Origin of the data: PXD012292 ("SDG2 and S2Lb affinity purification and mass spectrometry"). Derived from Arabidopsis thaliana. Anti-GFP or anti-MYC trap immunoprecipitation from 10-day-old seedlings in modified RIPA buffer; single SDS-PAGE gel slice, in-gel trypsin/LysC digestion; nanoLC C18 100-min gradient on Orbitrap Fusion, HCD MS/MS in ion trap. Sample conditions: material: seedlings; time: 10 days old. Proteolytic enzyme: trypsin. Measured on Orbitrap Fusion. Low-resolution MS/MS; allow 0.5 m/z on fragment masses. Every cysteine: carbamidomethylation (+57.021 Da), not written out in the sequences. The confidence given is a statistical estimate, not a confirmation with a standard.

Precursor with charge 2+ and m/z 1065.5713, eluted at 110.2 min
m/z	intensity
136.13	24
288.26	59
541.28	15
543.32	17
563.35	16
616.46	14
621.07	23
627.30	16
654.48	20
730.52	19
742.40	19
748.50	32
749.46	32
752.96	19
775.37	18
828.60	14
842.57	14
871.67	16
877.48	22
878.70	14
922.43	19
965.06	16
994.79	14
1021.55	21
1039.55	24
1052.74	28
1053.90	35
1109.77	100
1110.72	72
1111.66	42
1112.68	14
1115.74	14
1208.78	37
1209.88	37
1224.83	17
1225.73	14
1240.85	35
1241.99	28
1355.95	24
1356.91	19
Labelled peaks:
- 616.46: y5
- 842.57: y7
- 1052.74: y9
- 1109.77: y10
- 1208.78: y11
- 1355.95: y12
- 742.40: y13^2+
- 775.37: b7
- 922.43: b8
- 1021.55: b9
- 543.32: b5-NH3
- 1110.72: y10 isotope
- 1356.91: y12 isotope
First choice: IGNDCSQFVGPLLLNELLK
Match confidence: 90%
Modifications: only the fixed ones; Chemical formula: C95H156N24O29S; Monoisotopic mass: 2129.1191 Da; Precursor mass error: +4.2 ppm; Matched intensity: 39%; Cleavages seen: 7 of 18; Precursor neutral mass: 2129.128 Da